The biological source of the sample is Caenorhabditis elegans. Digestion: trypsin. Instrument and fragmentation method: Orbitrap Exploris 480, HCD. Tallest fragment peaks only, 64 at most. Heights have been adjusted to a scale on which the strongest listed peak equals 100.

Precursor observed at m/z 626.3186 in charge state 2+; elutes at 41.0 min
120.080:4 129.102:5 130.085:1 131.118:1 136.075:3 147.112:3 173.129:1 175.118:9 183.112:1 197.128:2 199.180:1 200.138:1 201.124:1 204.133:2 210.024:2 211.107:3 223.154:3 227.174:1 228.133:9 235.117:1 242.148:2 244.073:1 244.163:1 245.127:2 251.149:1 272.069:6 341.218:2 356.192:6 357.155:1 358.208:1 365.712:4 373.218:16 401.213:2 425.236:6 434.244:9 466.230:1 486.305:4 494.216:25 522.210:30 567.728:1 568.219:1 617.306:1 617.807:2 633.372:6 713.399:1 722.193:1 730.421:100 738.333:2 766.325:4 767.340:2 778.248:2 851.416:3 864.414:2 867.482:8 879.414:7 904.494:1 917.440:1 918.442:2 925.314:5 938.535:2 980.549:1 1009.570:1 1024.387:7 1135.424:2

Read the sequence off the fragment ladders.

Precursor m/z 626.3186 at 2+ works out to 1250.623 Da neutral mass.

y series from the C-terminal end, starting value H2O + H+ (19.018):
y1 175.118: +156.100 = R
y3 373.218: +198.100 = maybe P + T; order not shown
y4 486.305: +113.087 = L/I
y5 633.372: +147.067 = F
y6 730.421: +97.049 = P
y7 867.482: +137.061 = H
How far from the last y ion to MH+? 384.15 = a gap that this step does not resolve

b series (read from the N-terminus; start 1.007, a proton):
b? 272.069: +271.062 = a gap that this step does not resolve
b? 522.210: +250.141 = maybe H + L/I; order not shown
b? 766.325: +244.115 = maybe F + P, or L/I + M; order not shown
b? 879.414: +113.089 = L/I
From the final b ion to the full peptide (MH+, water subtracted): 354.21 = a gap that this step does not resolve

b 272.069 plus y 867.482 differs from the neutral mass plus two protons by 113.09 = L/I

Reading, N- to C-terminus: [gap 271.062]LHPFL[gap 198.100]R (unresolved stretches are given as masses). Each L may be isoleucine.

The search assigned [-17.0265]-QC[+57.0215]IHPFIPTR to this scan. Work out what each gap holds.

[-17.0265]-QC[+57.0215] accounts for the 271.062 gap (calc. 271.063).
PT accounts for the 198.100 gap (calc. 198.100).
Peptide mass: 1250.623 Da (calculated).

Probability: 0.99
Fragment annotation: imm. F 120.080 | y1 175.118 | internal-IH-CO 223.154 | internal-HP 235.117 | a2 244.073 | internal-PF 245.127 | internal-IH 251.149 | b2 272.069 | y3-NH3 356.192 | a3 357.155 | internal-PFI 358.208 | y6 2+ 365.712 | y3 373.218 | y7-H2O 2+ 425.236 | y7 2+ 434.244 | y4 486.305 | a4 494.216 | b4 522.210 | prec-H2O 2+ 617.306 | prec-NH3 2+ 617.807 | y5 633.372 | y6-NH3 713.399 | y6 730.421 | a6 738.333 | b6 766.325 | a7 851.416 | y7 867.482 | b7 879.414